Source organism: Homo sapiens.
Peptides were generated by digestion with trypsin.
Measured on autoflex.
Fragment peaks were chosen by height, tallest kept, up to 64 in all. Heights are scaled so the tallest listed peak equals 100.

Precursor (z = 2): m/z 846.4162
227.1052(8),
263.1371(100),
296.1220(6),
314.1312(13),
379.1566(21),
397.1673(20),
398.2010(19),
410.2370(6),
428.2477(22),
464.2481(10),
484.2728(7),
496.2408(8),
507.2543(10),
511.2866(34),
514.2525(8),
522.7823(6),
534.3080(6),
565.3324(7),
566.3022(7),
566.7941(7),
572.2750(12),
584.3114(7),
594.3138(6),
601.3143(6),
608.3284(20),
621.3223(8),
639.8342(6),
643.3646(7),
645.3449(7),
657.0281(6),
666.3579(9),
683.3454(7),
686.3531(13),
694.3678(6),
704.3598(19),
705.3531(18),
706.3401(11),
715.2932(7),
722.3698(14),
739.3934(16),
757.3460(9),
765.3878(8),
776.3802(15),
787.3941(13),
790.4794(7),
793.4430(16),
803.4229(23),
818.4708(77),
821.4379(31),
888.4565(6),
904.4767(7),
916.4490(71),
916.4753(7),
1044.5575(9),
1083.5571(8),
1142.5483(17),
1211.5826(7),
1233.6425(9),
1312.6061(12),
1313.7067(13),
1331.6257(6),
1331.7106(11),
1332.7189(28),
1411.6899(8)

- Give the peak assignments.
  - 263.1371: y2+
- 296.1220: internal PES-H2O
- 314.1312: internal PES
- 410.2370: b4-H2O+
- 428.2477: b4+
- 507.2543: b9++
- 511.2866: b5-H3PO4+
- 522.7823: b10-H3PO4++
- 566.3022: b11-H3PO4++
- 621.3223: internal PPLPES
- 666.3579: b13-H3PO4++
- 706.3401: b13-H2O++
- 776.3802: y7+
- 818.4708: b8-H3PO4+
- 888.4565: a8+
- 916.4490: b8+
- 1044.5575: b10-H3PO4+
- 1083.5571: y10+
- 1142.5483: b10+
- 1312.6061: b12-H2O+
- 1331.7106: b13-H3PO4+
- 1411.6899: b13-H2O+

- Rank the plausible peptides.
  DKAIT[+79.9663]PPLPESTVPF (0.99)